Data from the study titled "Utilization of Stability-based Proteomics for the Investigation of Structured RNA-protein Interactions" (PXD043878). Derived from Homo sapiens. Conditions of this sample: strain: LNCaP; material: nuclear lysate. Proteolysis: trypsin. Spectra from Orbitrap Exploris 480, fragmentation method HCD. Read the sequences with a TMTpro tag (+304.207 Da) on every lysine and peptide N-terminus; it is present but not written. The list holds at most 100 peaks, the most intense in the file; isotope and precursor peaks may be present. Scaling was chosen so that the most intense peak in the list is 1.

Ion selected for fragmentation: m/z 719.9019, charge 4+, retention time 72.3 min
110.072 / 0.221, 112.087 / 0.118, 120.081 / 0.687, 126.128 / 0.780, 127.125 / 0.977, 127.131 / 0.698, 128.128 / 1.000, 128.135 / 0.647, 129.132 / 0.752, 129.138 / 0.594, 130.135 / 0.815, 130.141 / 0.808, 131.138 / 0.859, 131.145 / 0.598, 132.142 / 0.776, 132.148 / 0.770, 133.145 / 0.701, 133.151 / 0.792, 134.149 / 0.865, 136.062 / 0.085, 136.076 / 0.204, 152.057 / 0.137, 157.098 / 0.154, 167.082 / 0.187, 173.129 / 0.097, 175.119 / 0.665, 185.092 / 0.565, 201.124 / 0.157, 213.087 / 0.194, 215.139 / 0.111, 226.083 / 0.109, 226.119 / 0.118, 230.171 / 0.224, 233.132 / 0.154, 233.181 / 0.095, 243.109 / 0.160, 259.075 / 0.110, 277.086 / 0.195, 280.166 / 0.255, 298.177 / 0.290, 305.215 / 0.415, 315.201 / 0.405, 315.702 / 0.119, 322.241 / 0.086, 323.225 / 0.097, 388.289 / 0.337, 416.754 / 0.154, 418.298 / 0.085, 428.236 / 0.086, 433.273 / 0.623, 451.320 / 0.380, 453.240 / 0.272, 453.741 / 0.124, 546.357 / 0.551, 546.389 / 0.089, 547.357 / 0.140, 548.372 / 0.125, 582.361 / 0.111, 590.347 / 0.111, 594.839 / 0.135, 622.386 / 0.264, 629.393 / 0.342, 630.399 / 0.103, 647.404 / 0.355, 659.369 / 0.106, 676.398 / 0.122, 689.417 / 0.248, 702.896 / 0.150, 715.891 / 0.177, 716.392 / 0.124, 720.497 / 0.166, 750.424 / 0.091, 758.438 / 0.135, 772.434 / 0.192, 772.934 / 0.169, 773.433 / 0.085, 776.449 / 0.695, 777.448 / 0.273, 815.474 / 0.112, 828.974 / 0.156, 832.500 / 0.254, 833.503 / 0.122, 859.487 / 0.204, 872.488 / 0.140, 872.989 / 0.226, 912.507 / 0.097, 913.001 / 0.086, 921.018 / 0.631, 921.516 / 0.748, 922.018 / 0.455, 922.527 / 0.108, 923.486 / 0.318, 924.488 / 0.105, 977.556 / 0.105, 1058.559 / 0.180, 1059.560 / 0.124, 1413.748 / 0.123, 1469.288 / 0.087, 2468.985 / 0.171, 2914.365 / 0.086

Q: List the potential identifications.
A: QLTEM[Oxidation]LPSILNQLGADSLTSLRR
Match probability: 99%
Alternatives: -

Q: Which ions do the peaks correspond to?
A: 112.087 -> immonium R-NH3, 126.128 -> reporter ion, 127.125 -> reporter ion, 127.131 -> reporter ion, 128.128 -> reporter ion, 128.135 -> reporter ion, 129.132 -> reporter ion, 129.138 -> reporter ion, 130.135 -> reporter ion, 130.141 -> reporter ion, 131.138 -> reporter ion, 131.145 -> reporter ion, 132.142 -> reporter ion, 132.148 -> reporter ion, 133.145 -> reporter ion, 133.151 -> reporter ion, 134.149 -> reporter ion, 175.119 -> y(1)+, 280.166 -> internal LPS-H2O, 298.177 -> internal LPS, 305.215 -> intact tag, 416.754 -> y(7)++, 433.273 -> b(1)+, 546.357 -> b(2)+, 547.357 -> b(2)+ M+1, 594.839 -> y(11)++, 629.393 -> b(3)-H2O+, 630.399 -> b(3)-H2O+ M+1, 647.404 -> b(3)+, 715.891 -> y(13)++, 716.392 -> y(13)++ M+1, 758.438 -> b(4)-H2O+, 772.434 -> y(14)++, 772.934 -> y(14)++ M+1, 773.433 -> y(14)++ M+2, 776.449 -> b(4)+, 777.448 -> b(4)+ M+1, 815.474 -> y(7)-NH3+, 828.974 -> y(15)++, 832.500 -> y(7)+, 833.503 -> y(7)+ M+1, 859.487 -> b(5)-CH4SO+, 872.488 -> y(16)++, 872.989 -> y(16)++ M+1, 912.507 -> y(17)-NH3++, 913.001 -> y(17)-NH3++ M+1, 921.018 -> y(17)++, 921.516 -> y(17)++ M+1, 922.018 -> y(17)++ M+2, 922.527 -> y(17)++ M+3, 923.486 -> b(5)+, 924.488 -> b(5)+ M+1, 977.556 -> y(18)++, 1058.559 -> y(10)-NH3+, 1059.560 -> y(10)-NH3+ M+1, 1413.748 -> y(13)-NH3+